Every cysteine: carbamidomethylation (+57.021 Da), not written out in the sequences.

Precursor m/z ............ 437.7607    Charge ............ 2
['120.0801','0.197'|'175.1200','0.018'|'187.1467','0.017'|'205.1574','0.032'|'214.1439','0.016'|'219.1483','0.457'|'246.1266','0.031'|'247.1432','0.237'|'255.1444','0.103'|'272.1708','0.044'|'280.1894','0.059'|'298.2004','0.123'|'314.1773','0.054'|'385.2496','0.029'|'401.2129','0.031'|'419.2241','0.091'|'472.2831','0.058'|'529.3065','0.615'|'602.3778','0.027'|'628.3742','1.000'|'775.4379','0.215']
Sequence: VFVGSLPR
P(correct): 99%
PTMs: none; Elemental formula: C41H67N11O10; Precursor error: -0.4 ppm; Matched intensity: 86%; Order not shown by the fragments: none
Ion assignments: [(628.3742, "y6"), (529.3065, "y5"), (219.1483, "a2"), (247.1432, "b2"), (775.4379, "y7"), (120.0801, "F immonium"), (255.1444, "y2-NH3"), (472.2831, "y4"), (272.1708, "y2"), (385.2496, "y3"), (175.1200, "y1")]

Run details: The origin of the sample is Drosophila melanogaster. Experimental condition: strain: S2 cells; material: nuclear extract; extract: immunoprecipitation eluate. Digested with trypsin. MS/MS acquired on Orbitrap Fusion Lumos.